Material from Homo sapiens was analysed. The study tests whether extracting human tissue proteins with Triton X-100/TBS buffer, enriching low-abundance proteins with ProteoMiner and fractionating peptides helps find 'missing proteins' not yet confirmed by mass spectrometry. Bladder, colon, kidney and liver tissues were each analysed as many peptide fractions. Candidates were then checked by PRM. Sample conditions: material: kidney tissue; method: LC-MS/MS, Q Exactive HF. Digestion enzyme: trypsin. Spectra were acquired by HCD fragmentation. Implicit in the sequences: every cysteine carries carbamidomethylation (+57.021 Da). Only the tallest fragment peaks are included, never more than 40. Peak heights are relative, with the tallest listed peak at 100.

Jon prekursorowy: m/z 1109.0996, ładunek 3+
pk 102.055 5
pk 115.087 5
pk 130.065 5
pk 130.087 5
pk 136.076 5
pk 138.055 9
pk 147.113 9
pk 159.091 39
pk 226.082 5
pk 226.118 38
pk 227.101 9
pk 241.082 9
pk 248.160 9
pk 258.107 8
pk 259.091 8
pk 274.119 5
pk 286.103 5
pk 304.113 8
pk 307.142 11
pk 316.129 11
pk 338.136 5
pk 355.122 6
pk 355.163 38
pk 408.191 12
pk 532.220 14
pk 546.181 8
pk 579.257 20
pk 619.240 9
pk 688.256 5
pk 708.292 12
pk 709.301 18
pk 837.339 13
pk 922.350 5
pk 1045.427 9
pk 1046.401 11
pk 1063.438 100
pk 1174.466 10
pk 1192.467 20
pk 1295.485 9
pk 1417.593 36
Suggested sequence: STDWEDDGWGAWEENEPQEPEEEGNTCK at M+1 - 90%
PTMs: only the fixed ones | Formula: C139H190N36O58S | Monoisotopic mass: 3323.2745 Da | Explained intensity: 87% | Cleavages seen: 11 of 27 | Observed mass: 3324.277 Da (M+1 peak)
Interpreted peaks:
* 102.055 = imm(E)
* 130.087 = y1-NH3
* 147.113 = y1
* 159.091 = imm(W)
* 226.118 = int PQ
* 227.101 = int EP
* 241.082 = int EE-H2O
* 258.107 = int QE
* 259.091 = int EE
* 286.103 = b3-H2O
* 304.113 = b3
* 307.142 = y2
* 316.129 = int WE
* 355.163 = int EPQ
* 408.191 = y3
* 532.220 = y9 2+
* 546.181 = int DWED
* 579.257 = y5
* 619.240 = b5
* 708.292 = y6
* 709.301 = y12 2+
* 837.339 = y7
* 1045.427 = y9-H2O
* 1046.401 = y9-NH3
* 1063.438 = y9
* 1174.466 = y10-H2O
* 1192.467 = y10
* 1417.593 = y12